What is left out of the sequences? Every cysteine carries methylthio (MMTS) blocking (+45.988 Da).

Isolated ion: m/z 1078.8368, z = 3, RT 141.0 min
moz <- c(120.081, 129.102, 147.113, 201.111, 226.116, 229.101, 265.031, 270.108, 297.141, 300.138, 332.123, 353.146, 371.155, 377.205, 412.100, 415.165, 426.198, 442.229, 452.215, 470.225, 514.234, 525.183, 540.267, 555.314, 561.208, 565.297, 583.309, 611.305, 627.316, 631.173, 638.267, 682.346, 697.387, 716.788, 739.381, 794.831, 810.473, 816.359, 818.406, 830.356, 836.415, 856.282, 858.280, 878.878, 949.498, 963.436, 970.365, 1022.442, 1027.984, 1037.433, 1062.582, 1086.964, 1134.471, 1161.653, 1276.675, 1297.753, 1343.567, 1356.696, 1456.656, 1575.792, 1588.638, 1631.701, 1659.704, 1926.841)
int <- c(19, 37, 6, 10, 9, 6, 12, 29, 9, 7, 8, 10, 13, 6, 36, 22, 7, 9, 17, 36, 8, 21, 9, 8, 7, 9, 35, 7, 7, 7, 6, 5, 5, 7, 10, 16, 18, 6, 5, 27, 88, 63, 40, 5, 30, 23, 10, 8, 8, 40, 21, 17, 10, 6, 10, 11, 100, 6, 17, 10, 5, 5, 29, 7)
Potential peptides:
1) DCFIIYQGHHGDVGAPMADVILPGAAYTEK	confident, 99%
Modifications: only the fixed ones | Theoretical neutral mass: 3233.4984 Da | Precursor mass error: -3.0 ppm | Bond coverage: 18 of 29 | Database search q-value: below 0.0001 | Species: Gallus gallus | Precursor neutral mass: 3233.489 Da | Stretches of unproven order: D1-C2, Y6-D12, V13-G14, M17-A18, P23-G24, T28-E29
Marked peaks: 836.415 = y8 | 1037.433 = b19 2+ | 129.102 = y1-H2O | 412.100 = b3 | 949.498 = y9 | 1659.704 = b15 | 830.356 = b15 2+ | 415.165 = internal PMAD | 525.183 = b4 | 1062.582 = y10 | 120.081 = immonium F | 1086.964 = b20 2+ | 794.831 = b14 2+ | 265.031 = b2 | 1575.792 = y15 | 1276.675 = y12 | 540.267 = y4 | 514.234 = internal PMADV | 300.138 = internal APM | 716.788 = b12 2+ | 611.305 = y5 | 627.316 = internal PMADVI | 377.205 = y3 | 229.101 = internal PM | 1161.653 = y11 | 638.267 = b5 | 147.113 = y1 | 818.406 = y8-H2O | 878.878 = b16 2+ | 682.346 = y6 | 1631.701 = a15

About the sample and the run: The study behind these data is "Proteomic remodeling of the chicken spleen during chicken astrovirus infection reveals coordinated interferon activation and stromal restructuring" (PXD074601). Organism: Gallus gallus. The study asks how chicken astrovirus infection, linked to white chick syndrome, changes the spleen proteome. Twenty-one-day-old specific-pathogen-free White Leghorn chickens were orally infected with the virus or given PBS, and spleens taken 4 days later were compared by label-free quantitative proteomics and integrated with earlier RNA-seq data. Spleen homogenized in SDS buffer, FASP digestion with trypsin/LysC after TCEP reduction and MMTS alkylation; nanoAcquity UPLC RP-18 160 min gradient, Q Exactive, data-dependent top-12 MS/MS, label-free quantification. Sample conditions: strain: specific-pathogen-free White Leghorn; material: spleen; time: 4 days post-infection. Proteins were proteolysed with trypsin. Note that the instrument was Q Exactive.